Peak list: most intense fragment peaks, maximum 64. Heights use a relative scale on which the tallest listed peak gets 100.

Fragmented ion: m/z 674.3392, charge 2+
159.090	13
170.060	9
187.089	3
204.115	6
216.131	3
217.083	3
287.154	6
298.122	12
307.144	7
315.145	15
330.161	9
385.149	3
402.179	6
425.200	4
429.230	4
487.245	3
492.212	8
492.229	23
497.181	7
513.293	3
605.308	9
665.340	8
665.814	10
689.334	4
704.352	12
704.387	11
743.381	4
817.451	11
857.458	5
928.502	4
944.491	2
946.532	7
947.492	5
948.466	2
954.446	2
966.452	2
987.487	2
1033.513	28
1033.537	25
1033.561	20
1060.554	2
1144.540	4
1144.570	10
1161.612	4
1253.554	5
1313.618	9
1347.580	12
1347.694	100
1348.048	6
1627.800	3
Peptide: WQSEIVIGQC[+57.0215]K
Confidence in the match: confident
Runners-up: none
Modifications: carbamidomethylation on C10
Calculated mass: 1346.6653 Da
Mass error: -1.1 ppm
Matched intensity: 39%
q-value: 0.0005
Source protein: Histidine-rich glycoprotein (Hrg, Q9ESB3)
Residues: 94-104
Protein's organism: Mus musculus
Measured neutral mass: 1346.664 Da
Residues whose order the peaks leave open: G8-Q9, C10-K11
Assignments:
- 307.144: y2
- 492.229: y4
- 605.308: y5
- 704.387: y6
- 817.451: y7
- 1033.537: y9
- 1161.612: y10
- 315.145: b2
- 402.179: b3
- 743.381: b6
- 928.502: y8-H2O
- 1144.570: y10-NH3
- 298.122: b2-NH3
- 385.149: b3-NH3
- 287.154: a2
- 665.340: parent-H2O++
- 665.814: parent-NH3++
- 159.090: immonium W

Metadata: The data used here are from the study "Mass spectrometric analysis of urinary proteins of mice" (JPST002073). The sample is from Mus musculus. Conditions of this sample: material: urine. The peptides come from proteins digested with trypsin. Measurements were performed with TripleTOF 5600 as the instrument.